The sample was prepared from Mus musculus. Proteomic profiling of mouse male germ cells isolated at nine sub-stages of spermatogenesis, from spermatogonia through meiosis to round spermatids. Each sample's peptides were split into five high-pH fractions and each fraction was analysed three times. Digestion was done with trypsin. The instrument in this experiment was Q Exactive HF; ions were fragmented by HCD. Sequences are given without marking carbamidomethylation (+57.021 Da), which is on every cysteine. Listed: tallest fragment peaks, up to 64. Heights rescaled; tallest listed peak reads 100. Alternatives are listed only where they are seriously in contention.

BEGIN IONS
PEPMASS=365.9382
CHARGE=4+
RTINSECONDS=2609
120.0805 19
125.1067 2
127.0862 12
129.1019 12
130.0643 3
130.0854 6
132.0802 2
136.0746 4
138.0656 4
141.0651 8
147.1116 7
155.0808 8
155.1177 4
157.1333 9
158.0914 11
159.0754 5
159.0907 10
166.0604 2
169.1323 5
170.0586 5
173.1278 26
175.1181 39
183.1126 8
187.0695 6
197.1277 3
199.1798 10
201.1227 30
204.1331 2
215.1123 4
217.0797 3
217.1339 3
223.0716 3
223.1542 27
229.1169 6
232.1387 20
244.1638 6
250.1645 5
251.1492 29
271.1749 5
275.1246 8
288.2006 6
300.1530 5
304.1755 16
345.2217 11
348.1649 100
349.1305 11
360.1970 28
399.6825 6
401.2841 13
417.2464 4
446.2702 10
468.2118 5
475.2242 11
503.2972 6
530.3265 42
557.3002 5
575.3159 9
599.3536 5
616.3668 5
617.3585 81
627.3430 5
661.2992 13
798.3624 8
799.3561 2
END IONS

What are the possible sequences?
LADIIHHWN[+0.9840]ANR
Assignment confidence: good
Could also be: LADIIHHWNAN[+0.9840]R - speculative

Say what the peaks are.
157.13 [a2]; 158.09 [y1-NH3]; 159.09 [imm. W]; 175.12 [y1]; 300.15 [b3]; 360.20 [y3]; 399.68 [y6++]; 468.21 [y7++]; 475.22 [y4]; 661.30 [y5]; 798.36 [y6]

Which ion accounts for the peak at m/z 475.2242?
mz=475.2242; ion=y4; description=the last 4 residues (NANR), charge 1+

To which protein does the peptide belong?
Afadin (Afdn, Q9QZQ1), residues 13 to 24.

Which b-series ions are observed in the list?
b3.